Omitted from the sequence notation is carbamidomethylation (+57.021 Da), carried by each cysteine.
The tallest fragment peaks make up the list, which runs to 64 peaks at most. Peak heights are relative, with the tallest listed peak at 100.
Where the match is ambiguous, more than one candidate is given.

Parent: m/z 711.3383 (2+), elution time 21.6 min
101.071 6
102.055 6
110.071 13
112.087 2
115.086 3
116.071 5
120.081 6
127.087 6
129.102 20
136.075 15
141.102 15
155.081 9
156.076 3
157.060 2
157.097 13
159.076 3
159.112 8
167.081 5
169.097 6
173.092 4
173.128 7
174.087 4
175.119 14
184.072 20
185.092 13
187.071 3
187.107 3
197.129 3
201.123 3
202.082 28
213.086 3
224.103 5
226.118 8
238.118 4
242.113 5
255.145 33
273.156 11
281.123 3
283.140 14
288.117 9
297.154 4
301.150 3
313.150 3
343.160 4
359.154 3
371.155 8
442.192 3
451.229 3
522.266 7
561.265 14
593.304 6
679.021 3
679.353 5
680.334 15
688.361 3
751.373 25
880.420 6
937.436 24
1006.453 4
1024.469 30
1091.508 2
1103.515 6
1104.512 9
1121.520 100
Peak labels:
ion	m/z
y(1)	175.12
y(3)	451.23
y(4)	522.27
y(5)	593.30
y(6)	680.33
y(7)	751.37
y(8)	880.42
y(9)	937.44
y(10)	1024.47
y(11)	1121.52
y(11)(2+)	561.27
b(3)	202.08
b(4)	301.15
y(10)-H2O	1006.45
y(11)-H2O	1103.52
b(3)-H2O	184.07
b(4)-H2O	283.14
a(3)	174.09
a(4)	273.16
int. PS-CO	157.10
int. AS	159.08
int. SV-CO	159.11
int. PS-H2O	167.08
int. SV-H2O	169.10
int. PS	185.09
int. GE	187.07
int. SV	187.11
int. VP	197.13
int. PSG-H2O	224.10
int. PSG	242.11
int. EAS	288.12
int. EASA	359.15
int. PSGE	371.16
int. PSGEA	442.19
imm E	102.06
imm R-NH3	112.09
imm F	120.08
Assignment: GGSVPSGEASAAFER - 99%
Formula: C59H92N18O23 | Theoretical neutral mass: 1420.6583 Da | Precursor error: +2.7 ppm | Source protein: TNFAIP3-interacting protein 1 (TNIP1, Q15025) | Observed mass: 1420.662 Da

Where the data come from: The sample was sourced from Homo sapiens. The study asks why the celiac disease associated HLA-DQ variants DQ2.5, DQ2.2 and DQ7.5 carry different disease risks by comparing the self-peptides they present. HLA-DQ molecules were affinity purified from nine EBV-transformed B-lymphoblastoid cell lines, three per DQ type, and the bound peptides were eluted. Each cell line had two biological experiments, each run in triplicate by LC-MS/MS, for label-free relative quantification and binding motif analysis. Conditions of this sample: strain: EBV-transformed B-lymphoblastoid cell line; material: cells; medium: RPMI with 10% fetal calf serum; extract: HLA-DQ bound peptides, anti-DQ affinity purification and acid elution; method: nano-LC C18, Q Exactive data-dependent acquisition, positive mode. The technique used to fragment the peptides was HCD.